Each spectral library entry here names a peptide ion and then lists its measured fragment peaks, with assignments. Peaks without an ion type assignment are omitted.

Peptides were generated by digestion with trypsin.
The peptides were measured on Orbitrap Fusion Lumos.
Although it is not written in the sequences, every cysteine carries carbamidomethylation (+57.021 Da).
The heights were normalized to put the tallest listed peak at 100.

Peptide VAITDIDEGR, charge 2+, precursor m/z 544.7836
- 143.118|24 [a2+]
- 157.133|8 [internal-AI-CO]
- 158.092|3 [y1-NH3+]
- 171.113|38 [b2+]
- 175.119|8 [y1+]
- 185.128|5 [internal-AI]
- 187.144|8 [internal-IT-CO]
- 197.128|9 [internal-IT-H2O]
- 215.139|12 [internal-IT]
- 217.082|3 [internal-TD]
- 232.140|11 [y2+]
- 284.197|6 [b3+]
- 286.177|2 [internal-AIT]
- 312.156|3 [internal-ITD-H2O]
- 330.166|3 [internal-ITD]
- 361.184|25 [y3+]
- 385.245|2 [b4+]
- 450.727|3 [y8-H2O++]
- 476.210|13 [y4+]
- 572.273|4 [y5-NH3+]
- 589.294|34 [y5+]
- 704.320|44 [y6+]
- 787.355|4 [y7-H2O+]
- 805.368|100 [y7+]
- 900.438|2 [y8-H2O+]
- 918.452|41 [y8+]
- 989.488|19 [y9+]
P(correct): 99%

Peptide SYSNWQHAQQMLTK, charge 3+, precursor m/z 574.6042
- 147.112|18 [y1+]
- 159.091|11 [imm(W)]
- 202.082|8 [internal-SN]
- 223.108|100 [a2+]
- 233.095|5 [b2-H2O+]
- 248.161|14 [y2+]
- 251.102|11 [b2+]
- 361.245|5 [y3+]
- 388.164|5 [internal-SNW]
- 478.754|6 [y8++]
- 533.776|4 [y9-H2O++]
- 534.273|4 [y9-NH3++]
- 635.823|6 [y10++]
- 692.848|6 [y11++]
- 727.848|5 [y12-NH3++]
- 736.362|22 [y12++]
- 748.400|5 [y6+]
- 819.442|14 [y7+]
- 956.503|20 [y8+]
- 1067.528|4 [y9-NH3+]
- 1084.565|6 [y9+]
P(correct): 90%

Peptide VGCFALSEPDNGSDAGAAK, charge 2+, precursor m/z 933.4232
- 185.128|8 [internal-AL]
- 218.060|15 [internal-GC]
- 218.149|10 [y2+]
- 308.104|10 [internal-CF]
- 317.126|25 [b3+]
- 346.208|24 [y4+]
- 365.128|18 [internal-GCF]
- 417.247|35 [y5+]
- 436.162|31 [internal-GCFA]
- 532.270|20 [y6+]
- 535.224|11 [b5+]
- 586.209|19 [internal-PDNGSD]
- 676.331|12 [y8+]
- 790.367|21 [y9+]
- 985.408|13 [y11-NH3+]
- 1002.445|100 [y11+]
- 1131.496|13 [y12+]
- 1218.519|34 [y13+]
- 1331.606|20 [y14+]
- 1402.658|19 [y15+]
P(correct): 99%

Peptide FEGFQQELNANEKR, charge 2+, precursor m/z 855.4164
- 175.118|55 [y1+]
- 249.124|38 [a2+]
- 276.135|24 [internal-FQ]
- 277.119|48 [b2+]
- 303.210|22 [y2+]
- 334.141|47 [b3+]
- 617.336|28 [y5+]
- 731.380|34 [y6+]
- 844.462|92 [y7+]
- 973.506|69 [y8+]
- 1101.568|100 [y9+]
- 1212.597|39 [y10-NH3+]
- 1229.617|52 [y10+]
- 1433.706|40 [y12+]
P(correct): 99%